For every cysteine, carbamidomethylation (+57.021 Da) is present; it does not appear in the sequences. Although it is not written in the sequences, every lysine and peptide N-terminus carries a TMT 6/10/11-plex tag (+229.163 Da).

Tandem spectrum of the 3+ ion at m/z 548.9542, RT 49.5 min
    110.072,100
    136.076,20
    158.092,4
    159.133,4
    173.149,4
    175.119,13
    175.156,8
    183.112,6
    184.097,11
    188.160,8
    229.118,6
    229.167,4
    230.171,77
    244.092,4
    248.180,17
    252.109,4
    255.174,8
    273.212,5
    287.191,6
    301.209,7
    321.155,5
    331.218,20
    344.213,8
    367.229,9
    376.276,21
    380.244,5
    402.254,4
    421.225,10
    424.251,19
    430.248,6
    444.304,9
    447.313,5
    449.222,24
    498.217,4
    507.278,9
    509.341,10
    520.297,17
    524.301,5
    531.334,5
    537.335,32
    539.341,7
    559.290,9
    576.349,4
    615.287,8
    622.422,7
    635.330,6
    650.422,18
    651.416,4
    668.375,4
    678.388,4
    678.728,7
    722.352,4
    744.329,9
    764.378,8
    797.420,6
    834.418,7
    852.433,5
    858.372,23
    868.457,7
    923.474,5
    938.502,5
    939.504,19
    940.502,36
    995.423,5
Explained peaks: y1 +R (175.119), y4 +YNY (615.287), y5 +E (744.329), y6 +N (858.372), y7 +H (995.423), y7^2 (498.217), b1 +H (367.229), b2 +G (424.251), b3 +L (537.335), b4 +L (650.422), y1-NH3 (158.092), y2-NH3 (321.155), b7-NH3^2 (507.278), a3 (509.341), a4 (622.422), H immonium (110.072), Y immonium (136.076), whole tag (230.171)
ID: HGLLHNEYNYR
Estimated confidence: 99%
Modified residues: only the fixed ones | Molecular formula: C71[13C]4H110N21[15N]O20 | Calculated mass: 1643.8371 Da | Share of listed intensity explained: 49% | Backbone bonds with an ion: 8 of 10 | Protein: Sushi domain-containing protein (A0ABI7ZLC8) | Protein positions: 22-32 | Taxon: Felis catus | Residues the ladder does not order: Y8-Y10

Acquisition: Organism(s): Felis catus. The study looks for serum protein biomarkers of feline primary cardiomyopathy with congestive heart failure. Serum from cats with cardiomyopathy and congestive heart failure, cats with asymptomatic cardiomyopathy and healthy cats was compared by TMT-based quantitative proteomics. Each run is a TMT sixplex pool of five samples plus a pooled internal standard. The sample: material: serum. Cleaved with trypsin. Acquisition was done on Q Exactive.